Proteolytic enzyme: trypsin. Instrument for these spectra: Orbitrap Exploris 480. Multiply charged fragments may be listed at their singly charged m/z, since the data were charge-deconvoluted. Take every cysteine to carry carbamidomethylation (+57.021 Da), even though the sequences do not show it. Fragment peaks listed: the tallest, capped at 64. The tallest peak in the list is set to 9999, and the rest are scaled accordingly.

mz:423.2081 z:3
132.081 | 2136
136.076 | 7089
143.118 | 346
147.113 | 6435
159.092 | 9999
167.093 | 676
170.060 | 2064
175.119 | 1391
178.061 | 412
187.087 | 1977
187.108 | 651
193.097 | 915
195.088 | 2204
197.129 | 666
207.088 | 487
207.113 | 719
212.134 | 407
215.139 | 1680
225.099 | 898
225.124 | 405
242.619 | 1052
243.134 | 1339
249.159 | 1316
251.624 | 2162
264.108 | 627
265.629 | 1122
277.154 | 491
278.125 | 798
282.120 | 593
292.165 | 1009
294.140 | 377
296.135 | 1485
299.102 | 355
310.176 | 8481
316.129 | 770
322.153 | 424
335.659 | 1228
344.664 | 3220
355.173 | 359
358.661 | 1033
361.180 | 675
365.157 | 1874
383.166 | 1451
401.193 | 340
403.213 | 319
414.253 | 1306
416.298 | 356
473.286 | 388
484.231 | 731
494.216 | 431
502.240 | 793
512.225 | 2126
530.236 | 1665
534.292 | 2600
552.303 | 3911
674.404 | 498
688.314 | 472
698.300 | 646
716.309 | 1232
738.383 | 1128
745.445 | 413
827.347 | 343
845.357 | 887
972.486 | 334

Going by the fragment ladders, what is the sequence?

The precursor ion (m/z 423.2081, charge 3+) has a neutral mass of 1266.602 Da.

y series, read from the C-terminus, starting from water plus a proton (19.018):
y1 147.113: +128.095 = K
y2 310.176: +163.063 = Y
y4 552.303: +242.127 = possibly E + L/I, or K + N
y5 738.383: +186.080 = W
y7 972.486: +234.103 = possibly A + Y, or F + S, or H + P
Remainder from the last y ion to MH+: 295.12 = a gap of unknown composition

Here is the b series, read from the N-terminus and starting from a proton (1.007):
b 296.135: +295.128 = a gap of unknown composition
b 383.166: +87.031 = S
b 530.236: +147.070 = F
b 716.309: +186.073 = W
b 845.357: +129.048 = E
What is left from the last b ion to MH+ less water: 404.24 = a gap of unknown composition

Between the cleavages of b 845.357 and y 310.176, by the precursor mass: 113.08 = L/I

Sequence with mass gaps: <gap 295.128>SFWELYK. I and L are not distinguished.

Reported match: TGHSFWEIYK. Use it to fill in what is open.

- TGH: calculated 295.128, observed 295.128
The whole peptide comes to 1266.603 Da, against 1266.602 measured.

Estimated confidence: confident, 99%
Peaks accounted for:
136.08	Imm-Y
147.11	y1
159.09	Imm-W
167.09	internal GH-CO
195.09	internal GH
207.09	internal HS-H2O
212.13	y3²⁺
215.14	internal EI-CO
225.10	internal HS
225.12	internal EI-H2O
243.13	internal EI
249.16	internal IY-CO
264.11	internal GHS-H2O
277.15	internal IY
278.13	b3-H2O
282.12	internal GHS
292.17	y2-H2O
296.14	b3
310.18	y2
316.13	internal WE
355.17	a4
358.66	b6²⁺
361.18	y5-NH3²⁺
365.16	b4-H2O
383.17	b4
502.24	a5
512.23	b5-H2O
530.24	b5
534.29	y4-H2O
552.30	y4
698.30	b6-H2O
716.31	b6
738.38	y5
827.35	b7-H2O
845.36	b7
972.49	y7